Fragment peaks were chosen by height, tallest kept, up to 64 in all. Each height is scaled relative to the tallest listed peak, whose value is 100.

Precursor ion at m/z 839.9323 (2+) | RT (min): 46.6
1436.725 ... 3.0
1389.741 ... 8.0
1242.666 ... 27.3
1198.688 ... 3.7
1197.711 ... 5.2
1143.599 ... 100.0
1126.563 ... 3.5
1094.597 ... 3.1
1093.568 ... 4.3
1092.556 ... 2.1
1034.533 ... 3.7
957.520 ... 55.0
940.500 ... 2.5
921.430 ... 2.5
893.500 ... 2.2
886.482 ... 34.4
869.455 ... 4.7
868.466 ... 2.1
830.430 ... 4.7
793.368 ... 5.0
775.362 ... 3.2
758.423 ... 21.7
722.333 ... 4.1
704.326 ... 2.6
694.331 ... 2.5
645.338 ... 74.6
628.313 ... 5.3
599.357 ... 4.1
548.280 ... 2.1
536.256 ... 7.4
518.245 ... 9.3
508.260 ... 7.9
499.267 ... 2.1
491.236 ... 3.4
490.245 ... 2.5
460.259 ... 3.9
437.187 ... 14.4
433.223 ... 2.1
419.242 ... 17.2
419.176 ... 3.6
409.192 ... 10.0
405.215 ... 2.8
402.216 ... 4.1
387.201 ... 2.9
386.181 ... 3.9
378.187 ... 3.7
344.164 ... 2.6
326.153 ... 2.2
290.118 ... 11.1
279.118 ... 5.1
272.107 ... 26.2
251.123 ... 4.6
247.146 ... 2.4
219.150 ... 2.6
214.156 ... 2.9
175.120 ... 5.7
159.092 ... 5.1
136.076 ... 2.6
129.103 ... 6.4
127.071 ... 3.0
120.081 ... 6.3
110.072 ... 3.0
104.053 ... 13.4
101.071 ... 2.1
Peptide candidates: {"GTMFVWAQIPEPFR": "confident, 99%"}
PTMs: none | Theoretical neutral mass: 1677.8337 Da | Precursor error: +9.7 ppm | Cleavages seen: 10 of 13 | From protein: Aminotransferase (DVU_0891, Q72DN8) | Location: 322-335 | Measured neutral mass: 1677.850 Da | Residues whose order the peaks leave open: G1-M3, P12-F13
What each peak is: immonium Q (101.071) | immonium M (104.053) | immonium F (120.081) | immonium W (159.092) | y1 (175.120) | internal FV-CO (219.150) | internal FV (247.146) | internal MF-CO (251.123) | b3-H2O (272.107) | internal MF (279.118) | b3 (290.118) | internal MFV (378.187) | internal WAQ (386.181) | y3-NH3 (402.216) | a4 (409.192) | b4-H2O (419.176) | y3 (419.242) | internal FVW (433.223) | b4 (437.187) | internal WAQI (499.267) | a5 (508.260) | b5-H2O (518.245) | b5 (536.256) | y4 (548.280) | y5-NH3 (628.313) | y5 (645.338) | b6-H2O (704.326) | b6 (722.333) | y6 (758.423) | b7-H2O (775.362) | b7 (793.368) | y7-H2O (868.466) | y7-NH3 (869.455) | y7 (886.482) | b8 (921.430) | y8-NH3 (940.500) | y8 (957.520) | y9-NH3 (1126.563) | y9 (1143.599) | y10 (1242.666) | y11 (1389.741)

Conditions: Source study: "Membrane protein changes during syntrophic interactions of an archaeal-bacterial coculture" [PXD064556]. Species in the dataset: Nitratidesulfovibrio vulgaris str. Hildenborough and Methanococcus maripaludis S2. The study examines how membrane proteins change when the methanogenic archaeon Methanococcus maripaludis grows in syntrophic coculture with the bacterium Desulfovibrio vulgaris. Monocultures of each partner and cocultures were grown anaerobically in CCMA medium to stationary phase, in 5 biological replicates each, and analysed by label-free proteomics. The sample: material: whole cells; medium: CCMA medium, anaerobic, 37 °C; time: stationary phase. Proteins were proteolysed with trypsin. Fragmentation was carried out by HCD, with Orbitrap Exploris 480 as the instrument.